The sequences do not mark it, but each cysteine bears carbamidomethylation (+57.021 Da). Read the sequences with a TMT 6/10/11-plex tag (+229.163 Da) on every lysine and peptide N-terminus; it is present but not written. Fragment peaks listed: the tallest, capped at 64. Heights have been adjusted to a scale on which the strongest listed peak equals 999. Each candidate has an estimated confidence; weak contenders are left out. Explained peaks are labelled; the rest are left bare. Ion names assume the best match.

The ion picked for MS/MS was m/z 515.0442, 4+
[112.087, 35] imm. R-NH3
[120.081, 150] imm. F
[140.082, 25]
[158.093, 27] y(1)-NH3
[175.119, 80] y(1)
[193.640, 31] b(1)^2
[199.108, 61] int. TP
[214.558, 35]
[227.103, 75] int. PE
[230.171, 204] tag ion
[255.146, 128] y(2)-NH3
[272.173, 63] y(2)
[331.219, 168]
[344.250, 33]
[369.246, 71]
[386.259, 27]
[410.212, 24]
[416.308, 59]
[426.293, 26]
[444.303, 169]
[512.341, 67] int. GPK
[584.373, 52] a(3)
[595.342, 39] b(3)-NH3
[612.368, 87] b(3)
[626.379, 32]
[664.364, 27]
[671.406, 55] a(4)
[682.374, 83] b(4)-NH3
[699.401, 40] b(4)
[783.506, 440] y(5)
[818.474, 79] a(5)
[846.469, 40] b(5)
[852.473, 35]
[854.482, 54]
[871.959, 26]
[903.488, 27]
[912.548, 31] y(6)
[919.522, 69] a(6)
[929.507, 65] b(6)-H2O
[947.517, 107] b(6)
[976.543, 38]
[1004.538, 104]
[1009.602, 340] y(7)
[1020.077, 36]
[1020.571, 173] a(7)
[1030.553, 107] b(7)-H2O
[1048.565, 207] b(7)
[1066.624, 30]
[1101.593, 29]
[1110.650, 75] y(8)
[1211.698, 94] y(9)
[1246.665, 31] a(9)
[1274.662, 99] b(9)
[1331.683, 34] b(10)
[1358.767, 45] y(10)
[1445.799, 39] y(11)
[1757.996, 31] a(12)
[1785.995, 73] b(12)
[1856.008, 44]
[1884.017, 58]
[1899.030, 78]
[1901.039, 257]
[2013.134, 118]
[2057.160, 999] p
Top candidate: RPESFTTPEGPKPR (high, 99%)
Modified residues: only the fixed ones
Formula: C86[13C]8H151N23[15N]2O26
Precursor mass error: +0.3 ppm
Matched intensity: 73%
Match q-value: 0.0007
From protein: Histone RNA hairpin-binding protein (SLBP, Q14493)
Protein positions: 56-69
Taxon: Homo sapiens
Observed mass: 2056.148 Da
Stretches of unproven order: P2-E3, P11-K12

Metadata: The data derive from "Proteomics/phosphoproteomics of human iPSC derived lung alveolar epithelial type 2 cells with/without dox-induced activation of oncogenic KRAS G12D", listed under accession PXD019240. Sample source (organism): Homo sapiens. Sample conditions: strain: iPSC line with NKX2-1 GFP and SFTPC tdTomato reporters; material: iPSC-derived alveolar epithelial type 2 cells; genotype: doxycycline-inducible KRAS G12D in AAVS1; extract: whole proteome; tmt mix: doxycycline vs vehicle. enzyme=trypsin. Analysis was carried out on Q Exactive HF-X. Fragment peaks have been charge-reduced to 1+ wherever their charge could be determined.